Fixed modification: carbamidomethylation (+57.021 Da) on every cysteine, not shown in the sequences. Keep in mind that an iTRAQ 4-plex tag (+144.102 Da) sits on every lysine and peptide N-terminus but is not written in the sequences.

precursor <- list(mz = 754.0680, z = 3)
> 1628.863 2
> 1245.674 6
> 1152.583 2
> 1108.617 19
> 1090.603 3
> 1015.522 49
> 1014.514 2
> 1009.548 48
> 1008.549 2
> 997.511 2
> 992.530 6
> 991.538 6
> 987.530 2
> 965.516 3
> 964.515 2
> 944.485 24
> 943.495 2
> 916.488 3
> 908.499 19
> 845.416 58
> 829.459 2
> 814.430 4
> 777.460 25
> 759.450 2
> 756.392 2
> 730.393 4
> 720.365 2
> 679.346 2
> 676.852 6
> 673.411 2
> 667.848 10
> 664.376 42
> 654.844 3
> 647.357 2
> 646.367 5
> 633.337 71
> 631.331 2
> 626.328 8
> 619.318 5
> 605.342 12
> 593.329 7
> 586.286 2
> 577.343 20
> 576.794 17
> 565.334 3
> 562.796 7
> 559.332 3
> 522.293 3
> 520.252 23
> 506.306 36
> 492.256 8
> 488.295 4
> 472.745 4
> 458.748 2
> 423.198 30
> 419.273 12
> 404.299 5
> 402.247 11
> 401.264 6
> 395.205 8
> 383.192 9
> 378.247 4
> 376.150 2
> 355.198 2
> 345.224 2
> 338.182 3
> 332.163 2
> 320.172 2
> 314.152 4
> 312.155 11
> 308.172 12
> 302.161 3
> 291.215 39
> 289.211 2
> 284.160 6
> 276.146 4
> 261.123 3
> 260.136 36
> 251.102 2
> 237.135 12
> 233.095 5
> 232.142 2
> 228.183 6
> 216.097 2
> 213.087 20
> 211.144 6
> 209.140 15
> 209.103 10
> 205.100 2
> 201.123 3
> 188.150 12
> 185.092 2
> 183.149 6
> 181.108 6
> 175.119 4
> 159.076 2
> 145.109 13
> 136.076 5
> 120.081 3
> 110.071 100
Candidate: DYPLPDVAHVTMLSASQK [confident, 99%]
Modifications: only the fixed ones
Molecular formula: C95[13C]6H162N24[15N]2O30S
Precursor mass error: +0.4 ppm
Matched intensity: 90%
Backbone bonds with an ion: 17 of 17
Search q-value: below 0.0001
Taxon: Mus musculus
Measured neutral mass: 2259.182 Da
Stretches of unproven order: none
Annotation: H immonium = 110.071 | b4 = 633.337 | b6 = 845.416 | b8 = 1015.522 | y8 = 1009.548 | y5 = 664.376 | y1 = 291.215 | y3 = 506.306 | b1 = 260.136 | b2 = 423.198 | y6 = 777.460 | b7 = 944.485 | b3 = 520.252 | y4 = 577.343 | internal PD = 213.087 | y9 = 1108.617 | y7 = 908.499 | b9^2 = 576.794 | internal HV-CO = 209.140 | intact tag = 145.109 | y2 = 419.273 | a4 = 605.342 | internal HV = 237.135 | internal VAH = 308.172 | y2-NH3 = 402.247 | internal PDV = 312.155 | b11-H2O^2 = 667.848 | internal AH = 209.103 | internal PDVA = 383.192 | a2 = 395.205 | b10^2 = 626.328 | a3 = 492.256 | internal PLPDVA = 593.329 | internal PL = 211.144 | y10 = 1245.674 | b11^2 = 676.852 | internal AH-CO = 181.108 | y2-H2O = 401.264 | y8-H2O = 991.538 | internal PL-CO = 183.149 | internal PDVAHV = 619.318 | y5-H2O = 646.367 | Y immonium = 136.076 | internal TM = 233.095 | y14^2 = 814.430 | b5 = 730.393 | y3-H2O = 488.295 | internal VTM-H2O = 314.152 | internal PLPDV = 522.293 | y9-H2O = 1090.603 | a7 = 916.488 | internal HVT = 338.182 | internal YP = 261.123 | internal VT = 201.123 | y4-H2O = 559.332 | a8 = 987.530 | a1 = 232.142 | internal HVT-H2O = 320.172 | y6-H2O = 759.450 | internal TM-CO = 205.100 | internal VTM = 332.163 | b8-H2O = 997.511 | internal PD-CO = 185.092 | internal SQ = 216.097 | b9 = 1152.583 | internal SA = 159.076

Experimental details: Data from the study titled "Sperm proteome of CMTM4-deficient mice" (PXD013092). Species: Mus musculus. Recorded for this sample: material: sperm; itraq mix: Cmtm4 knockout and wild type. Peptides were generated by digestion with trypsin. Instrument = Q Exactive.